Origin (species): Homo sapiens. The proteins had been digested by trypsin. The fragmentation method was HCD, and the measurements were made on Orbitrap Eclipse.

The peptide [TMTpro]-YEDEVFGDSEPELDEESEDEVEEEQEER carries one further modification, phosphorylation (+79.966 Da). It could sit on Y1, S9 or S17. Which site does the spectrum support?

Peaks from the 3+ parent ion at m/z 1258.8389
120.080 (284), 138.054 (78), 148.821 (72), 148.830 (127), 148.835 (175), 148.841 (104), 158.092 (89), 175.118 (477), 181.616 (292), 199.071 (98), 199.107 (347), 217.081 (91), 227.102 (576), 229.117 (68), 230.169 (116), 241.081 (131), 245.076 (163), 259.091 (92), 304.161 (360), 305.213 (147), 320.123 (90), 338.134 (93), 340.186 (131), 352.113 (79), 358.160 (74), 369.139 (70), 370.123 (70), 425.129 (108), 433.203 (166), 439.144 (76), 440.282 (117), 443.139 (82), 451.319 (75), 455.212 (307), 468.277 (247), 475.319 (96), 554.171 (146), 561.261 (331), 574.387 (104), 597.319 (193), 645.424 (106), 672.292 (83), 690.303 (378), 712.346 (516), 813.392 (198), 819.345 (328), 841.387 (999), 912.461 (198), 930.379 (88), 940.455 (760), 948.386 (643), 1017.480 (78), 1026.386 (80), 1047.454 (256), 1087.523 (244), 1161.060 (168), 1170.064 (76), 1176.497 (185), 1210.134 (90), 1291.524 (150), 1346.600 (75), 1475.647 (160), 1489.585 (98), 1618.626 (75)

Supporting ion data: b9 at 1346.600 and b10 at 1475.647. Fit: S17, not S9. What is seen for b3 at 712.346, b4 at 841.387 and b5 at 940.455 fits S17 and does not fit Y1. S17 bears the modification, and the peptide is [TMTpro]-YEDEVFGDSEPELDEES[Phospho]EDEVEEEQEER.

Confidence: confident
What each peak is: 120.080: Imm-F | 158.092: y1-NH3 | 175.118: y1 | 199.071: int(SE-H2O) | 199.107: int(EP-CO) | 217.081: int(SE) | 227.102: int(EP) | 229.117: int(EV) | 241.081: int(EE-H2O) | 245.076: int(ED) | 259.091: int(EE) | 304.161: y2 | 305.213: intact tag | 320.123: int(FGD) | 340.186: int(PEL) | 358.160: int(ELD) | 433.203: y3 | 440.282: a1 | 455.212: int(PELD) | 468.277: b1 | 561.261: y4 | 597.319: b2 | 672.292: y5-H2O | 690.303: y5 | 712.346: b3 | 813.392: a4 | 819.345: y6 | 841.387: b4 | 912.461: a5 | 930.379: y7-H2O | 940.455: b5 | 948.386: y7 | 1047.454: y8 | 1087.523: b6 | 1176.497: y9 | 1291.524: y10 | 1346.600: b9 | 1475.647: b10 | 1489.585: y12-H3PO4 | 1618.626: y13-H3PO4